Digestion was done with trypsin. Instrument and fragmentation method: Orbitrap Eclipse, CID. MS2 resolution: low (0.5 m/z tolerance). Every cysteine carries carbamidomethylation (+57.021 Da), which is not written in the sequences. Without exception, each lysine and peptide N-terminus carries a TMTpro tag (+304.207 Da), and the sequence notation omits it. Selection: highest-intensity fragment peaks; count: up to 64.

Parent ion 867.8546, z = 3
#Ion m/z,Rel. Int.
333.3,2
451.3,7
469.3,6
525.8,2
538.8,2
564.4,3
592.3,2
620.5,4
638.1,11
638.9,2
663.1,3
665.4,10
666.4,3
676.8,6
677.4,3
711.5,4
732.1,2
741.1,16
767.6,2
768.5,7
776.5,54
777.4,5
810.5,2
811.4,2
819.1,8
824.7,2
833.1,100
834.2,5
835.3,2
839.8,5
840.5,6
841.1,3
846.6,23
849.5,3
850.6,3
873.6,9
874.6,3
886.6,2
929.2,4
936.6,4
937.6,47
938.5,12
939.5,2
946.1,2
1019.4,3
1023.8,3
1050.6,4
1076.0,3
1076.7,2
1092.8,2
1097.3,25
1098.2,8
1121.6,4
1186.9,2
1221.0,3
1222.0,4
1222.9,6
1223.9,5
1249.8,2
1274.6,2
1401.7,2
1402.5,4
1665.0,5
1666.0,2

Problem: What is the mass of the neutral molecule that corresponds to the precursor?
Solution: Mass (neutral) 2600.542 Da, computed as (m/z − 1.00728) × 3.

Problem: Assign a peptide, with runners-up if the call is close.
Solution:
1. LKPEYLQALPEM(ox)LK: 0.99

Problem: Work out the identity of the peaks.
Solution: b9++ = 833.1 | b8++ = 776.5 | y5 = 937.6 | b7++ = 741.1 | y5 13C = 938.5 | y1 = 451.3 | y5++ = 469.3 | y4 = 840.5 | b9 = 1665.0 | y6 = 1050.6 | y3 = 711.5 | y7 = 1121.6 | b5++ = 620.5 | b2 = 850.6 | y2 = 564.4 | b11++ = 946.1 | b7-H2O++ = 732.1 | b9 13C = 1666.0 | y8 = 1249.8 | b8-H2O++ = 767.6 | b4 = 1076.7